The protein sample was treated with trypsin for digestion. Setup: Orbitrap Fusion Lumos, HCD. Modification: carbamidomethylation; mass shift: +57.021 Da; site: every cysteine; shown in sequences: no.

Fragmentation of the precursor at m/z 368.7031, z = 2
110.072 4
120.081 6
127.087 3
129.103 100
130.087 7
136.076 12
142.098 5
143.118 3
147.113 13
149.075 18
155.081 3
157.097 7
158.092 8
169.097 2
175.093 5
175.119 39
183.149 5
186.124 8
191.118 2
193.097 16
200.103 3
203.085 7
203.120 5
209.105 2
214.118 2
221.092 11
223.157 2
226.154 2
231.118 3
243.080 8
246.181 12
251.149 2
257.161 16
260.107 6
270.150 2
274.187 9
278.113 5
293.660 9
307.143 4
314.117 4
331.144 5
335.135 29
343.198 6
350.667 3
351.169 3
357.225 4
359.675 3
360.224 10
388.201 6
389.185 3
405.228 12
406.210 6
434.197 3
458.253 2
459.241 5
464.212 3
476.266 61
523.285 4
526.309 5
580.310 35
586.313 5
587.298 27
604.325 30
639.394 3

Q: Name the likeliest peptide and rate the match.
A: GVGYNVK (0.98)

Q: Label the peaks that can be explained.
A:
m/z 147.11: y1
m/z 246.18: y2
m/z 360.22: y3
m/z 523.29: y4
m/z 580.31: y5
m/z 157.10: b2
m/z 214.12: b3
m/z 130.09: y1-NH3
m/z 343.20: y3-NH3
m/z 129.10: a2
m/z 186.12: a3
m/z 335.14: int GYN
m/z 136.08: imm(Y)

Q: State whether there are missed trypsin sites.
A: None were missed.

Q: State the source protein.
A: Redox-sensing transcriptional repressor Rex (rex_1, A0A1D7X8F8, Neomoorella thermoacetica), residues 62 to 68; it is shared, with other genes numbering 2.

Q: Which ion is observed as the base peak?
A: m/z 129.103 is identified as a2, representing the first 2 residues (GV), charge 1+, minus CO.

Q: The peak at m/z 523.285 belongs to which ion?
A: m/z 523.285 is labelled y4, which refers to the last 4 residues (YNVK), charge 1+.